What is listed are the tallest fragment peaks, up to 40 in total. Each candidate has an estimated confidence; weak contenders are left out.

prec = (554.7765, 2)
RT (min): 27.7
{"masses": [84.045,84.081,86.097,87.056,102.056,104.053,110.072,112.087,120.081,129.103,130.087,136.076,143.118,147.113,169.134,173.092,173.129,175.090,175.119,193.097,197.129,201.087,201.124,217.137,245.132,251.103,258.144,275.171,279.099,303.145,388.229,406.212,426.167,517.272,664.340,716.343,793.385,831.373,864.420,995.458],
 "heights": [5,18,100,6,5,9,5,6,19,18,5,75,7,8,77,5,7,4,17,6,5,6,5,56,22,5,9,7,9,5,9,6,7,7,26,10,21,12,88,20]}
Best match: LMAEFENVR
Assignment confidence: high
Next best: nothing close
Theoretical neutral mass: 1107.5383 Da
Precursor error: +0.2 ppm
Intensity explained: 58%
Source protein: Protein GrpE (grpE, B0ME08)
Residues: 63-71
Species: Anaerostipes caccae
Neutral mass: 1107.538 Da
Residues the ladder does not order: N7-V8
Explained peaks:
immonium E-H2O: 84.045
immonium L/I: 86.097
immonium N: 87.056
immonium E: 102.056
immonium M: 104.053
immonium R-NH3: 112.087
immonium F: 120.081
int. AE-CO: 173.092
y1: 175.119
int. AE: 201.087
a2: 217.137
b2: 245.132
y3: 388.229
y4: 517.272
y5: 664.340
y6: 793.385
y7: 864.420
y8: 995.458

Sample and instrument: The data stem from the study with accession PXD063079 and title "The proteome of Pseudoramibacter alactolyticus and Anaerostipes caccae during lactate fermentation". The study's record names Anaerostipes caccae and Pseudoramibacter alactolyticus. Proteomics of the chain-elongating bacteria Pseudoramibacter alactolyticus and Anaerostipes caccae grown on lactate with added acetate. For P. alactolyticus, the effect of leaving out acetate on the soluble proteome was also tested by comparing cultures grown on lactate with and without acetate. Recorded for this sample: material: cells; time: mid-exponential phase. Cleaved with trypsin. Run on Q Exactive, fragmented with HCD.